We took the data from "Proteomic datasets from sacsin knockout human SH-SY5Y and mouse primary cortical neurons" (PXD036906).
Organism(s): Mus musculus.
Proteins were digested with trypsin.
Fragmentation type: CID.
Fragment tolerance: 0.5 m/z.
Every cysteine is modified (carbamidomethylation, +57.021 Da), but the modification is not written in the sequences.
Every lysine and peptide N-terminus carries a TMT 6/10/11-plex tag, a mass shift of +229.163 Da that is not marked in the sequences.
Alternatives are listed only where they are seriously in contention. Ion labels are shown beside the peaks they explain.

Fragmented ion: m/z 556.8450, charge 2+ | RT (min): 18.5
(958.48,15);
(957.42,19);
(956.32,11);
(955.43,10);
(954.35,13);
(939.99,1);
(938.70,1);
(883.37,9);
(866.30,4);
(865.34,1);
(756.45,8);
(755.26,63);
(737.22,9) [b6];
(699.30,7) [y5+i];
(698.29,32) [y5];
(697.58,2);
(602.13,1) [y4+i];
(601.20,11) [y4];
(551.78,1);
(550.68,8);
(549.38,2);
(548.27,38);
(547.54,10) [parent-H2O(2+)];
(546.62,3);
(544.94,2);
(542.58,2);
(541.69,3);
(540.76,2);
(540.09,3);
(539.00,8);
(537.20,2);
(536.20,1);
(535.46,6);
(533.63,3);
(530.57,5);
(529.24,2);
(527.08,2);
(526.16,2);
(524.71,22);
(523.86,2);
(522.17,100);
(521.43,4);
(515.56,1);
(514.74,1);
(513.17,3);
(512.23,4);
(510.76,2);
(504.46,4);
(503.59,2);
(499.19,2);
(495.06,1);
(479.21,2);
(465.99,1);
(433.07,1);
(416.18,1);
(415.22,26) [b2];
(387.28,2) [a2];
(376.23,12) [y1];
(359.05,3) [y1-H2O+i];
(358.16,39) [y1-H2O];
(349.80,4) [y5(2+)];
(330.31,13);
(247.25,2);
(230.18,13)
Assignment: GQPAPGK (0.85)
Modified residues: only the fixed ones
Matched intensity: 27%
Cleavages seen: 3 of 6
Observed mass: 1111.675 Da
Residues whose order the peaks leave open: G1-Q2, A4-G6